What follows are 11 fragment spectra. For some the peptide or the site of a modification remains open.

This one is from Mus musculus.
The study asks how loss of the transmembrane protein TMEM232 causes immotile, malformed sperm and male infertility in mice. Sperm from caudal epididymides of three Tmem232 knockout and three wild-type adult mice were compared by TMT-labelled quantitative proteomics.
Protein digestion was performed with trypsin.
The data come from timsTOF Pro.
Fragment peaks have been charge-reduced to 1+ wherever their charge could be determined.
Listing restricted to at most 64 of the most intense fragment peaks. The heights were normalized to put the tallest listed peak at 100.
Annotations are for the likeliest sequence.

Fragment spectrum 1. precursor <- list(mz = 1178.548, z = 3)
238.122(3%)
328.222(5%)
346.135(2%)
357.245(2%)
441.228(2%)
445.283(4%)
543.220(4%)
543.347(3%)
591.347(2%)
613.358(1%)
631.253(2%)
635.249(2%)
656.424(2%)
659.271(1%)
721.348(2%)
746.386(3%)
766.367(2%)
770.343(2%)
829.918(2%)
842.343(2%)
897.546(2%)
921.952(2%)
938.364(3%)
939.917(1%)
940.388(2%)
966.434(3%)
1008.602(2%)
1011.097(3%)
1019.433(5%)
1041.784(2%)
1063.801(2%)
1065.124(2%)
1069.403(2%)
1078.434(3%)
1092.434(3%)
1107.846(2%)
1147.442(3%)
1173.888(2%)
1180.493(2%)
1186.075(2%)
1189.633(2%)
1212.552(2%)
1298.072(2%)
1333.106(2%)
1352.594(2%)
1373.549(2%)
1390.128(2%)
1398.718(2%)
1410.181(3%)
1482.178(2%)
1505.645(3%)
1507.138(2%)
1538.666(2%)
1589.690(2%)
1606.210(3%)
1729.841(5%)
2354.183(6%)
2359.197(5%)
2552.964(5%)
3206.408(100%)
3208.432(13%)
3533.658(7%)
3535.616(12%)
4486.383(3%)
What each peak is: 357.245 y_3 +PIK, 543.347 y_5 +VS, 656.424 y_6 +L, 1390.128 y_22^2, 1505.645 y_24^2 +C[Carbamidomethyl]A, 3206.408 y_26 +PV, 328.222 b_3 +TLI, 1008.602 y_9-H2O
Assignment: TLIPVC[Carbamidomethyl]ADNQMTYYNAC[Carbamidomethyl]YFC[Carbamidomethyl]LEQLVSPIK with a sodium ion in place of a proton (+21.982 Da) (unlocalised) (prob. 0.40)

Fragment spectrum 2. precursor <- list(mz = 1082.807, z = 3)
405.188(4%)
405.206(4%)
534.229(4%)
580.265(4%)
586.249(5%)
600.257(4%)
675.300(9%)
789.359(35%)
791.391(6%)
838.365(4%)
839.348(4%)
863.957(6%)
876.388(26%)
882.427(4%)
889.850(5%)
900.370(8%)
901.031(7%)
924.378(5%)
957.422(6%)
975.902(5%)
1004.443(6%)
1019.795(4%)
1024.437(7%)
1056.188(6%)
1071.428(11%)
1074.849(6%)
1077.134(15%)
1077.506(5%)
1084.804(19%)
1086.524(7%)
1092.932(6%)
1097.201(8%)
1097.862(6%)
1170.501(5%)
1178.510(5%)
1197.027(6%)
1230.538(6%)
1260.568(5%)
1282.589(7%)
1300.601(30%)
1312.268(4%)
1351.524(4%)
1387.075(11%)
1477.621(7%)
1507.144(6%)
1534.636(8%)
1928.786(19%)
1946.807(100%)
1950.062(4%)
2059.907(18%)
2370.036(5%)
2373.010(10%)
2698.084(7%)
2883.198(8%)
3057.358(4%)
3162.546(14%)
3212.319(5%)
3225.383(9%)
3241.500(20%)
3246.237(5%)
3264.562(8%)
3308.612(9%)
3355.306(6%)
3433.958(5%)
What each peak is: 405.206 y_3 +EEK, 534.229 y_4 +E, 789.359 y_7 +PAS, 876.388 y_8 +S, 1004.443 y_9 +Q, 1477.621 y_13, 1534.636 y_14 +G, 889.850 y_16^2 +EN[Deamidated], 1946.807 y_18 +PA, 2059.907 y_19 +L, 600.257 b_6, 957.422 b_9 +QQT, 1300.601 b_12 +TEL, 1928.786 y_18-H2O, 2373.010 y_22-H2O, 838.365 b_8-H2O, 839.348 b_8-NH3, 1170.501 b_11-NH3, 1282.589 b_12-H2O, 1077.134 p-NH3^3
Assignment: QADVADQQTTELPAEN[Deamidated]GETENQSPASEEEK (prob. 0.80)

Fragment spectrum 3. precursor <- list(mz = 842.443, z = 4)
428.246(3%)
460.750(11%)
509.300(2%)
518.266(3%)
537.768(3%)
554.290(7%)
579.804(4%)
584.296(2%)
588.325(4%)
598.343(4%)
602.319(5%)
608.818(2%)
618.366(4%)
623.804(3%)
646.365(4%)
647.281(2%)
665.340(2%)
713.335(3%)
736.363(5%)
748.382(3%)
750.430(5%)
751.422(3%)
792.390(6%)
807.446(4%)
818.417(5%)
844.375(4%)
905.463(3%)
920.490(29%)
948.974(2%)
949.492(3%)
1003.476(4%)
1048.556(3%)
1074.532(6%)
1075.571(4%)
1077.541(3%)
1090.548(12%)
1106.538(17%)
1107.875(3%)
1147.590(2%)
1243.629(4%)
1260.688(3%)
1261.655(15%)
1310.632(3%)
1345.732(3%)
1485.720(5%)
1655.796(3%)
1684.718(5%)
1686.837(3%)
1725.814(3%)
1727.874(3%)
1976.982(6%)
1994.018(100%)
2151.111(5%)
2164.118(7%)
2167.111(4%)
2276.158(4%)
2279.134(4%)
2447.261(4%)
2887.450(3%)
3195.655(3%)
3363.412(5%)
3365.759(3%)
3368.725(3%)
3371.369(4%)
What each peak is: 750.430 y_8, 807.446 y_9 +G, 920.490 y_10 +P[Oxidation], 460.750 y_10^2, 1048.556 y_12 +GA, 1485.720 y_16, 1655.796 y_18 +GL, 948.974 y_21^2 +GLA, 1090.548 y_24^2 +GLP[Oxidation], 2447.261 b_26, 905.463 b_29^3 +P[Oxidation]GP
Assignment: GLP[Oxidation]GLKGYSGLQGLP[Oxidation]GLAGLHGDQGAP[Oxidation]GPVGPAGPR (prob. 0.30)

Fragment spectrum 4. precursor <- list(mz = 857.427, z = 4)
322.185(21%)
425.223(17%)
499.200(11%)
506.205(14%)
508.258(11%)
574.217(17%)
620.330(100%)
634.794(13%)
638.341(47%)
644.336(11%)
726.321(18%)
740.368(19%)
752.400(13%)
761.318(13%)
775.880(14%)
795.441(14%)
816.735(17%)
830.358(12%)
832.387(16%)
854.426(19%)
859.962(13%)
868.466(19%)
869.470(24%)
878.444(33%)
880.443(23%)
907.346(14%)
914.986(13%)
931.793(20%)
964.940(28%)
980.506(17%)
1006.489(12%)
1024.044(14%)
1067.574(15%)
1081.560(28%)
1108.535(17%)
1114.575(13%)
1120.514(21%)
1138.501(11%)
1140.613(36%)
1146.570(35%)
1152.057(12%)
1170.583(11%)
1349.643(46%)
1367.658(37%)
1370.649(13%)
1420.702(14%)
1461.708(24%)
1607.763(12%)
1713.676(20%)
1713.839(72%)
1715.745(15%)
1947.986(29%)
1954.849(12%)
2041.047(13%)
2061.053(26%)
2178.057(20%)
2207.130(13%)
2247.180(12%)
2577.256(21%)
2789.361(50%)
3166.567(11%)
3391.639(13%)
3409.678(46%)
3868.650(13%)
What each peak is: 322.185 y_2 +FR, 508.258 y_3 +W, 878.444 y_6 +QIE, 1108.535 y_8 +ET, 1607.763 y_12, 1947.986 y_15 +LLN, 2061.053 y_16 +I, 1081.560 y_17^2 +T, 2577.256 y_21, 2789.361 y_23 +PN[Deamidated], 638.341 b_5, 740.368 b_13^2, 816.735 b_21^3, 620.330 b_5-H2O, 1461.708 b_13-H2O, 2041.047 b_18-NH3, 1713.839 p^2
Assignment: C[Carbamidomethyl]VIKHPN[Deamidated]GTQETILLNHTFNETQIEWFR (prob. 0.55) or C[Carbamidomethyl]VIKHPNGTQ[Deamidated]ETILLNHTFNETQIEWFR (prob. 0.25)
Positional isomers that this scan does not fully resolve.

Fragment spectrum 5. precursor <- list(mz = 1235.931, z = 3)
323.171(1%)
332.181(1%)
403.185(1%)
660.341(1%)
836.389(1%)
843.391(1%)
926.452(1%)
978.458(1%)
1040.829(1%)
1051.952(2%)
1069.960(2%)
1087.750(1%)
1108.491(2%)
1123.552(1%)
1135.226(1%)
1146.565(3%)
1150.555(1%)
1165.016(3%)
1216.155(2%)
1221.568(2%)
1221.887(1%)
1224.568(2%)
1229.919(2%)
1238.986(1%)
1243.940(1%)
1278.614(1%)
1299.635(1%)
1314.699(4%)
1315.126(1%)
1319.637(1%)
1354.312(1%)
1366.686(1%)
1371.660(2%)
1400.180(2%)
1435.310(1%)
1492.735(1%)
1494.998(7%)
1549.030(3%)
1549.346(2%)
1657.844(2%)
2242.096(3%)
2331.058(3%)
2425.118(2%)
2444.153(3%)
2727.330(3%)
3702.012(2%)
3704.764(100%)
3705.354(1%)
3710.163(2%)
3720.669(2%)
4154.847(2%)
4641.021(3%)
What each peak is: 978.458 y_10, 1150.555 y_12 +AT, 1051.952 b_18^2, 1108.491 b_19^2 +L, 1165.016 b_20^2 +L, 1221.568 b_21^2 +L, 2727.330 b_24 +LAT, 2425.118 b_21-NH3, 1229.919 p-NH3^3, 3704.764 p
Assignment: C[Carbamidomethyl]QFSLAQEC[Carbamidomethyl]LHHAQDYGGLLLLATASGNASMVNK via the M+1 peak (prob. 0.60)

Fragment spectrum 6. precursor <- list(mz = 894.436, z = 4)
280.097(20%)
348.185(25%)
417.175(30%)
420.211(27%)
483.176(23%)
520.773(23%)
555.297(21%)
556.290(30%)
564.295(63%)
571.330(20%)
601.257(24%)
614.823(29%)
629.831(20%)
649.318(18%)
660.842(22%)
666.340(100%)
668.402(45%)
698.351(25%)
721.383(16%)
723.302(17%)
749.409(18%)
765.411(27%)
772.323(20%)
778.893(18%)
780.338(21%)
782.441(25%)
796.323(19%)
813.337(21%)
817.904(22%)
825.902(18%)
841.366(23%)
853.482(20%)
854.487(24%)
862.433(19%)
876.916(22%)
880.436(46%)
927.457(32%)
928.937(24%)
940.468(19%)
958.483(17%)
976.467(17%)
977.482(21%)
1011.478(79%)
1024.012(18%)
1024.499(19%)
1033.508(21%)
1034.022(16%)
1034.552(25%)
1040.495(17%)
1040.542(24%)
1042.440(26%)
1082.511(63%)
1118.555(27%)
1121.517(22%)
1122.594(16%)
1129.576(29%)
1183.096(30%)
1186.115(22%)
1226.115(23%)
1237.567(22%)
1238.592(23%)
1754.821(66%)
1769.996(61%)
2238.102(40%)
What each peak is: 666.340 y_6, 765.411 y_7 +V, 880.436 y_8 +D, 1011.478 y_9 +M, 1082.511 y_10 +A, 698.351 b_6, 927.457 b_9 +SAA, 1040.542 b_10 +L, 520.773 b_10^2, 564.295 b_11^2 +S, 976.467 b_18^2, 1118.555 b_22^2, 649.318 y_6-NH3, 862.433 y_8-H2O, 660.842 b_13-H2O^2, 1024.012 b_19-H2O^2, 1024.499 b_19-NH3^2, 1238.592 b_24-NH3^2
Assignment: TERPVN[Deamidated]SAALSPNYDHVVLGGGQEAMDVTTTSTR (prob. 0.85)
Formula: C149H240N44O56S
Calculated mass: 3573.7006 Da

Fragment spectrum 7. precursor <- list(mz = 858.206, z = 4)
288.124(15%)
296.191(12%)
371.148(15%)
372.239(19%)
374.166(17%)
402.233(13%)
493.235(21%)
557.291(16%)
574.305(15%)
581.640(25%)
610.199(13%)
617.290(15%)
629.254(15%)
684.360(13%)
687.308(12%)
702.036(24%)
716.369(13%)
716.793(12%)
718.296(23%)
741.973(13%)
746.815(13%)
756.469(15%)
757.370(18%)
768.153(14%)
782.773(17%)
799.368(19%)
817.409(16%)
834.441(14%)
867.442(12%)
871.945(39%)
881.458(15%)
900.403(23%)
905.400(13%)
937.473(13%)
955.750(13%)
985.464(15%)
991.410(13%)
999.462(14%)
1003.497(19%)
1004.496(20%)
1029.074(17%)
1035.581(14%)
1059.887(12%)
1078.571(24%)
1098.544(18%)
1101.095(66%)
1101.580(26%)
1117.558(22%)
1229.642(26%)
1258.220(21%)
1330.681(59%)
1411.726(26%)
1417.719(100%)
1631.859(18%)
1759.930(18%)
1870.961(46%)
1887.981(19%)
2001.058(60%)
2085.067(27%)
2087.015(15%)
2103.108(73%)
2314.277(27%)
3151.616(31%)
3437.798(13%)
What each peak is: 1330.681 y_12, 1417.719 y_13 +S, 1631.859 y_15 +TL, 1759.930 y_16 +Q, 1887.981 y_17 +Q, 2001.058 y_18 +I, 1101.095 y_20^2 +VT, 2314.277 y_21 +L, 716.369 b_8, 1229.642 b_13, 871.945 y_16-NH3^2, 1870.961 y_17-NH3, 2085.067 y_19-NH3, 985.464 b_11-H2O, 1098.544 b_12-H2O, 1411.726 b_15-H2O
Assignment: VVSGSGTQEASILVTIQQTLSPSHSQ[Deamidated]SVVHPVR (prob. 0.75)

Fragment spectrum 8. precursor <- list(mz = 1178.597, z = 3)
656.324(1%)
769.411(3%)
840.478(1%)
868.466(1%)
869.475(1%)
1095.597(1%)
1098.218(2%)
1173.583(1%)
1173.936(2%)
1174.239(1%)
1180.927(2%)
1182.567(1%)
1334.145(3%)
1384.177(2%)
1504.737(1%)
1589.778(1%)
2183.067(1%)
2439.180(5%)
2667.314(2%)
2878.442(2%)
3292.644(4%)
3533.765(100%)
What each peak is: 1504.737 y_12, 2439.180 y_21, 2878.442 y_25, 1589.778 y_28^2 +GQD, 656.324 b_6, 769.411 b_7 +L, 868.466 b_8 +V, 1095.597 b_10 +QV, 840.478 a_8, 3533.765 p
Assignment: LEIGQDLVQVSVAQYADTVKPEFYLNSYTN[Deamidated]K (prob. 0.25) or LEIGQDLVQVSVAQYADTVKPEFYLN[Deamidated]SYTNK (prob. 0.25)
Positional isomers that this scan does not fully resolve.

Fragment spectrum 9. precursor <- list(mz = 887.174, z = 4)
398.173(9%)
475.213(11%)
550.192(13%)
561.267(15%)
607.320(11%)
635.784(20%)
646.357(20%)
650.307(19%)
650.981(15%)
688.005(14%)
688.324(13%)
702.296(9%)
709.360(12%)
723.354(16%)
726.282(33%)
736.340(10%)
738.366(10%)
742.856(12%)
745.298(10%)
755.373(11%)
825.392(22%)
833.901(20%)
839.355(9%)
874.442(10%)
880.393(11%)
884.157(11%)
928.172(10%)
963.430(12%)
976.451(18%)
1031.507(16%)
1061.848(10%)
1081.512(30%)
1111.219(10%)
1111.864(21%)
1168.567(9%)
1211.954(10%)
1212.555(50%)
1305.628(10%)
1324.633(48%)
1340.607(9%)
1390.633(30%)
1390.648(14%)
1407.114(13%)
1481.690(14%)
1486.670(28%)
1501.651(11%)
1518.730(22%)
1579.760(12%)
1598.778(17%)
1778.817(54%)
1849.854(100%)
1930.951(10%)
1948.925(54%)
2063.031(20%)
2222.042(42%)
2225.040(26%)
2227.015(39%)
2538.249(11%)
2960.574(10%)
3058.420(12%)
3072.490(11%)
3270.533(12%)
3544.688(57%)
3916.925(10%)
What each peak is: 646.357 y_5, 963.430 y_8 +SDD, 561.267 y_10^2 +TG, 1390.648 y_13 +PAT, 1518.730 y_14 +K, 1778.817 y_16 +ME, 1849.854 y_17 +A, 1948.925 y_18 +V, 650.307 y_18^3, 1031.507 y_19^2 +L, 688.005 y_19^3, 2222.042 y_20 +C[Carbamidomethyl], 3072.490 y_27, 1111.219 y_29^3 +MQ, 726.282 b_6, 839.355 b_7 +L, 1324.633 b_11, 3270.533 b_29, 1930.951 y_18-H2O, 1579.760 b_13-H2O
Assignment: DVMQN[Deamidated]HLLQMLC[Carbamidomethyl]LVAMEKPATTGSDDVRDEK (prob. 0.70) or DVMQ[Deamidated]NHLLQMLC[Carbamidomethyl]LVAMEKPATTGSDDVRDEK (prob. 0.25)
Positional isomers that this scan does not fully resolve.

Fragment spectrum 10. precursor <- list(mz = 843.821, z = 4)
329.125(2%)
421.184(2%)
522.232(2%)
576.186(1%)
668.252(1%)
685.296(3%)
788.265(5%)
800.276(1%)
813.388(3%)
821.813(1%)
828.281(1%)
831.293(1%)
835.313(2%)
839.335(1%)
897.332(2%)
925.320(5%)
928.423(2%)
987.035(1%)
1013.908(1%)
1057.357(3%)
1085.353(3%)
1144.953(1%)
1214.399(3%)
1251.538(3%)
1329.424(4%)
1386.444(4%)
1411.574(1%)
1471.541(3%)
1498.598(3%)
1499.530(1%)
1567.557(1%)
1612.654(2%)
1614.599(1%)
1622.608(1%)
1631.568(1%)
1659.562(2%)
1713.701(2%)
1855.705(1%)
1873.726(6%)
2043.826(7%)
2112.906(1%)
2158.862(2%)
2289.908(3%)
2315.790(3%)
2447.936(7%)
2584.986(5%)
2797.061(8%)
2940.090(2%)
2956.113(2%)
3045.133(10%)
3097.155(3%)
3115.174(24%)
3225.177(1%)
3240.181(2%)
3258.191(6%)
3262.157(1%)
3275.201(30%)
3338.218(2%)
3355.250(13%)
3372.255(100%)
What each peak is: 421.184 y_3 +NC[Carbamidomethyl]K, 522.232 y_4 +T, 685.296 y_5 +Y, 813.388 y_6 +K, 928.423 y_7 +D, 1251.538 y_10 +GHE, 1411.574 y_11 +C[Carbamidomethyl], 1498.598 y_12 +S, 1612.654 y_13 +N, 1713.701 y_14 +T, 1873.726 y_15 +C[Carbamidomethyl], 2043.826 y_17 +GL, 2158.862 y_18 +D, 2447.936 y_20 +C[Carbamidomethyl]E, 2584.986 y_21 +H, 2797.061 y_23 +PD, 3115.174 y_26 +ASC[Carbamidomethyl], 3275.201 y_27 +C[Carbamidomethyl], 329.125 b_3 +PC[Carbamidomethyl]A, 576.186 b_5 +SC[Carbamidomethyl], 788.265 b_7 +PD, 925.320 b_8 +H, 1085.353 b_9 +C[Carbamidomethyl], 1214.399 b_10 +E, 1329.424 b_11 +D, 1386.444 b_12 +G, 1499.530 b_13 +L, 1659.562 b_14 +C[Carbamidomethyl], 2315.790 b_20, 1855.705 y_15-H2O, 1013.908 y_17-NH3^2, 2940.090 y_24-NH3, 3097.155 y_26-H2O, 3258.191 y_27-NH3, 897.332 a_8, 1057.357 a_9, 1471.541 a_13, 1631.568 a_14, 3372.255 p
Assignment: PC[Carbamidomethyl]ASC[Carbamidomethyl]PDHC[Carbamidomethyl]EDGLC[Carbamidomethyl]TNSC[Carbamidomethyl]GHEDKYTNC[Carbamidomethyl]K (prob. 0.99)
Formula: C130H198N42O52S6
Calculated mass: 3371.2465 Da

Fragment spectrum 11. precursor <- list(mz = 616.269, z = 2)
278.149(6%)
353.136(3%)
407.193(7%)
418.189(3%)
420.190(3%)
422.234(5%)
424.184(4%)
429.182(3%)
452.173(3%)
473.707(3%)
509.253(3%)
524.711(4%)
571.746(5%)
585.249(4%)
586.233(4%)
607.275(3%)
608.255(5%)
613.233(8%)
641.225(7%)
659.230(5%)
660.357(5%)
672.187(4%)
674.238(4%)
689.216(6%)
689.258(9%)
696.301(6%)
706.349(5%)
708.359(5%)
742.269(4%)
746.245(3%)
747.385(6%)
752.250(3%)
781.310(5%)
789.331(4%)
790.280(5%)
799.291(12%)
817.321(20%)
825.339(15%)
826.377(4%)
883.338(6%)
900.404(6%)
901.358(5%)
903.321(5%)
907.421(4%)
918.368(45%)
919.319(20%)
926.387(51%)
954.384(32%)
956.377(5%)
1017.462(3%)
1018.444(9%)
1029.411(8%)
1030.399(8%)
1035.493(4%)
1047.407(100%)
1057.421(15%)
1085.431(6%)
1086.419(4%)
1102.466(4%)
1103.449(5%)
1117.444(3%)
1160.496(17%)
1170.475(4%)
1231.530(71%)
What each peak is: 278.149 y_2 +MK, 407.193 y_3 +E, 689.258 y_5 +ME[Cation:Na], 817.321 y_6 +Q, 918.368 y_7 +T, 1047.407 y_8 +E, 1160.496 y_9 +L, 825.339 b_7, 954.384 b_8 +E, 1085.431 b_9 +M, 1029.411 y_8-H2O, 1030.399 y_8-NH3, 571.746 y_9-H2O^2, 926.387 a_8, 607.275 p-H2O^2, 1231.530 p
Assignment: ALETQMEEMK with a sodium ion in place of a proton (+21.982 Da); the site is not settled (prob. 0.90)